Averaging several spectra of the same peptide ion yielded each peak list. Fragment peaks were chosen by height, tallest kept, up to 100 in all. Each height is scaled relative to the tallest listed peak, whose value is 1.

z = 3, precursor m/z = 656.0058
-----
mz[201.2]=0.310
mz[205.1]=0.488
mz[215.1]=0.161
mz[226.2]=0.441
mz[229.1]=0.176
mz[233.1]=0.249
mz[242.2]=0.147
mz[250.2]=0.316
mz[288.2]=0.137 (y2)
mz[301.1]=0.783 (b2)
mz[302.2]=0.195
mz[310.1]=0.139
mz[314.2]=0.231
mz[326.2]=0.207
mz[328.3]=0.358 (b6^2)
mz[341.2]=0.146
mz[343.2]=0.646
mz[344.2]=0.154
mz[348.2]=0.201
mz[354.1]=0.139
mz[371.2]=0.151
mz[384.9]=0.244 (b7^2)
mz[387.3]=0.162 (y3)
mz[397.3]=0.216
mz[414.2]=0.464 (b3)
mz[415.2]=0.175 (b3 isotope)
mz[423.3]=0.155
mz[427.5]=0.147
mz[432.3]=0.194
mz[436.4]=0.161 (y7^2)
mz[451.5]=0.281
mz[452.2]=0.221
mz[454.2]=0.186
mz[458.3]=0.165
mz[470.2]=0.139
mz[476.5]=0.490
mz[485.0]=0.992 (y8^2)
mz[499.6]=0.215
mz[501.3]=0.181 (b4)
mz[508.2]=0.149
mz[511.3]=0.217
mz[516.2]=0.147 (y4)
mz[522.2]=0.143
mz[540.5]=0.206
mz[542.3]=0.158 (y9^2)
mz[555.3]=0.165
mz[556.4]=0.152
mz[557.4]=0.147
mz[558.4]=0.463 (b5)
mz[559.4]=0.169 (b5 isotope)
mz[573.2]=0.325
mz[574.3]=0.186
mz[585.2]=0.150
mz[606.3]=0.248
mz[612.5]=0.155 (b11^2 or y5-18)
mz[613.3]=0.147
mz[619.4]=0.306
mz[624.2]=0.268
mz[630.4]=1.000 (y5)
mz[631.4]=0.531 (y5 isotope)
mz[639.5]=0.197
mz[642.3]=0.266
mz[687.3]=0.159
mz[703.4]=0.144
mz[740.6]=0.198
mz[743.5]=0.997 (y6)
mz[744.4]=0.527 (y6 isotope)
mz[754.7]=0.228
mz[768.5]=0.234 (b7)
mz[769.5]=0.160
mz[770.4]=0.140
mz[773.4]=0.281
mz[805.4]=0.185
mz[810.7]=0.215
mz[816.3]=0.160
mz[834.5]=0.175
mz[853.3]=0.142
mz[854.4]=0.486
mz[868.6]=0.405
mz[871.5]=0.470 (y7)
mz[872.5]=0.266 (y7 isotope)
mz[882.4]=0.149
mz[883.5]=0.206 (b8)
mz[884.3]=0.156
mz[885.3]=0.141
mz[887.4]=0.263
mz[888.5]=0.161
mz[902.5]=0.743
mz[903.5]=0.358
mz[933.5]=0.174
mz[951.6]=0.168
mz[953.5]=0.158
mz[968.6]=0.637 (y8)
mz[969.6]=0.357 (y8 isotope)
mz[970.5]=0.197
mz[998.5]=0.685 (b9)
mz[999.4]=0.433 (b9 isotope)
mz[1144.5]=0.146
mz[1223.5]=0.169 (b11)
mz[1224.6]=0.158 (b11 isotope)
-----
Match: YHISGPLDDPQINEVLR
Assignment confidence: 0.99
Molecular formula: C87H136N24O28
Calculated monoisotopic mass: 1964.9956 Da
Intensity explained: 42%
Bonds covered: 14 of 16
Protein match: Intermembrane phospholipid transporter YhdP (yhdP, P46474)
Protein positions: 1242-1258
Taxon: Escherichia coli
Stretches of unproven order: Y1-H2, L16-R17

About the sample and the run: The sample is from Escherichia coli. Fragment ions were generated by HCD. The fragment scans are low resolution (about ±0.5 m/z).